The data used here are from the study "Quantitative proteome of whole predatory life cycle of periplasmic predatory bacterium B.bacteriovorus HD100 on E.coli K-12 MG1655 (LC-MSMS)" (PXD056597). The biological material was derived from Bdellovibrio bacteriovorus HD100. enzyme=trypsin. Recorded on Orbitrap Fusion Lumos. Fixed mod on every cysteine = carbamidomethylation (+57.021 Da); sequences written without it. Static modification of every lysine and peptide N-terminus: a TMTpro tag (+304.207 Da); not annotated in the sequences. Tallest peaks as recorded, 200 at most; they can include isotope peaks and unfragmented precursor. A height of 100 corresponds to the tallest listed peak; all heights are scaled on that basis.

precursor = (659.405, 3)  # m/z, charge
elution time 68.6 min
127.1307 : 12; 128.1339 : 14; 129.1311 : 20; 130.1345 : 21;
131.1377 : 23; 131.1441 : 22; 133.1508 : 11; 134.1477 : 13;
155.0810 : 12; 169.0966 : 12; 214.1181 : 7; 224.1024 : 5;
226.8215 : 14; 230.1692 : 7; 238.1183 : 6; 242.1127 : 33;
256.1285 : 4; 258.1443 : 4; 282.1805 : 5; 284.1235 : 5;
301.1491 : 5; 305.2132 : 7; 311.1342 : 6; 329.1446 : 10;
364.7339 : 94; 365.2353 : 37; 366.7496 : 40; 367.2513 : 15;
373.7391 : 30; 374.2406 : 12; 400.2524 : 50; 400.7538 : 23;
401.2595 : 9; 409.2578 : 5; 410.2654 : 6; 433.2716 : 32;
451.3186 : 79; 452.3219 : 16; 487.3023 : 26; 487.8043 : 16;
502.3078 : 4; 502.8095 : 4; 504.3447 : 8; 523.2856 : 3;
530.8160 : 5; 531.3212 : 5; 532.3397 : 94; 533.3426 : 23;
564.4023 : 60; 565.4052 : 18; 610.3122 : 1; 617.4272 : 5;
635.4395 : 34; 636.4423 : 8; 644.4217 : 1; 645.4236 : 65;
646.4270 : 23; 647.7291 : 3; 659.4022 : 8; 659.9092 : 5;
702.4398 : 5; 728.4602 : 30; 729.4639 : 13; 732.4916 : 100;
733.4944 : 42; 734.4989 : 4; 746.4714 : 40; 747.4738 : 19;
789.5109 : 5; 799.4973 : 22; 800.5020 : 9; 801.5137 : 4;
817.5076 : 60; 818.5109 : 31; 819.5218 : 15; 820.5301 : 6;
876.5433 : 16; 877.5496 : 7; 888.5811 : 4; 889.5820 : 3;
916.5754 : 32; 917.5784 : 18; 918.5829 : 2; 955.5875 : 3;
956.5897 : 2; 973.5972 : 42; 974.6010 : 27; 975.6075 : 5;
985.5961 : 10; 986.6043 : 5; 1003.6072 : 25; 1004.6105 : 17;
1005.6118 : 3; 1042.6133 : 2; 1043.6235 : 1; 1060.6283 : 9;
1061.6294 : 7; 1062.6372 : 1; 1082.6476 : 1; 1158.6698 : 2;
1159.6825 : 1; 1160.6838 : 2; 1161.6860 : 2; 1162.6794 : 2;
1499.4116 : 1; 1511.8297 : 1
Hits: {"GAVITAVSPGSPALK": 0.99}
Modified residues: only the fixed ones
Chemical formula: C77[13C]14H156N18[15N]4O25
Intensity explained: 81%
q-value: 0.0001
Taxon: Bdellovibrio bacteriovorus
Observed mass: 1975.193 Da
Residues whose order the peaks leave open: G1-A2
Peaks accounted for:
reporter: 127.1307
reporter: 128.1339
reporter: 129.1311
reporter: 130.1345
reporter: 131.1377
reporter: 131.1441
reporter: 133.1508
reporter: 134.1477
internal PG: 155.0810
internal PA: 169.0966
internal SPG-18: 224.1024
internal SPA-18: 238.1183
internal SPG: 242.1127
internal SPA: 256.1285
internal AVS: 258.1443
internal PAL: 282.1805
intact tag: 305.2132
internal SPGS: 329.1446
y4^2+: 366.7496
y4^2+ isotope: 367.2513
y5^2+: 410.2654
b2: 433.2716
y1: 451.3186
y1 isotope: 452.3219
y7^2+: 487.3023
y7^2+ isotope: 487.8043
a3: 504.3447
internal PGSPAL: 523.2856
y8^2+: 530.8160
y8^2+ isotope: 531.3212
b3: 532.3397
b3 isotope: 533.3426
y2: 564.4023
y2 isotope: 565.4052
y3-18: 617.4272
y3: 635.4395
y3 isotope: 636.4423
b4: 645.4236
b4 isotope: 646.4270
prec^3+: 659.4022
b5-18: 728.4602
b5-18 isotope: 729.4639
y4: 732.4916
y4 isotope: 733.4944
y4 2nd isotope: 734.4989
b5: 746.4714
b5 isotope: 747.4738
a6: 789.5109
b6-18: 799.4973
b6-18 isotope: 800.5020
b6: 817.5076
b6 isotope: 818.5109
b6 2nd isotope: 819.5218
b6 3rd isotope: 820.5301
y6: 876.5433
y6 isotope: 877.5496
a7: 888.5811
a7 isotope: 889.5820
b7: 916.5754
b7 isotope: 917.5784
b7 2nd isotope: 918.5829
y7-18: 955.5875
y7-18 isotope: 956.5897
y7: 973.5972
y7 isotope: 974.6010
a8: 975.6075
b8-18: 985.5961
b8-18 isotope: 986.6043
b8: 1003.6072
b8 isotope: 1004.6105
b8 2nd isotope: 1005.6118
y8-18: 1042.6133
y8-18 isotope: 1043.6235
y8: 1060.6283
y8 isotope: 1061.6294
y8 2nd isotope: 1062.6372
b9-18: 1082.6476